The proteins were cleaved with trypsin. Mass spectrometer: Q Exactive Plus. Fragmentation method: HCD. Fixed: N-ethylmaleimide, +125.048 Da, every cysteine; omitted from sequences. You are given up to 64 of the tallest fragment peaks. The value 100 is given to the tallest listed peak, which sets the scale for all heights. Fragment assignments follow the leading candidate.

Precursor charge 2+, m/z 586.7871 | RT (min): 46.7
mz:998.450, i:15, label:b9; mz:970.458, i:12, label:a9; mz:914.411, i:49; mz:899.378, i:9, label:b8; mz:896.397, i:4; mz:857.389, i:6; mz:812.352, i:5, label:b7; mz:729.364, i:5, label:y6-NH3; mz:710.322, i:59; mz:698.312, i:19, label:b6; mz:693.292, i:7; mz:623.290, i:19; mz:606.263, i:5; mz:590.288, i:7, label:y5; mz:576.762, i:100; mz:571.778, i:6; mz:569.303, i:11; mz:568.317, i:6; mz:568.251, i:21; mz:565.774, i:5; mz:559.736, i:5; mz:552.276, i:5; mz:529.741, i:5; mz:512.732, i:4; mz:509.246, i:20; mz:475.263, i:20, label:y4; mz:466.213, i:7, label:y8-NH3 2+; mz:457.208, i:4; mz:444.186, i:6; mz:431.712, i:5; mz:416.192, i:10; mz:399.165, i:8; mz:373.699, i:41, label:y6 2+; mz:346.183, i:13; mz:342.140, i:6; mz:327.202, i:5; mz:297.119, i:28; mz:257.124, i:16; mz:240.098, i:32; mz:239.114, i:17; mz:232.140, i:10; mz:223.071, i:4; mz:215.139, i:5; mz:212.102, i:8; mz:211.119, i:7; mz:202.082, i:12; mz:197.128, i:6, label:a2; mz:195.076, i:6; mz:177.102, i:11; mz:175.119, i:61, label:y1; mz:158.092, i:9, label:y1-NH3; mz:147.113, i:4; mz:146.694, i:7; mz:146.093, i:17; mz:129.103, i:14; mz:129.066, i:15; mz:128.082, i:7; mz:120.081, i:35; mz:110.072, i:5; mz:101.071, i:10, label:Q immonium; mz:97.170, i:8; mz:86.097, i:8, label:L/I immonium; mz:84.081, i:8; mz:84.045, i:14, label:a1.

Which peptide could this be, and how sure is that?
[Gln->pyro-Glu]-QISDRDNSVR
Estimated confidence: confident
Close rivals: n/a

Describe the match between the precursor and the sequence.
The calculated m/z equals 586.7864; accordingly, the error equals +1.3 ppm.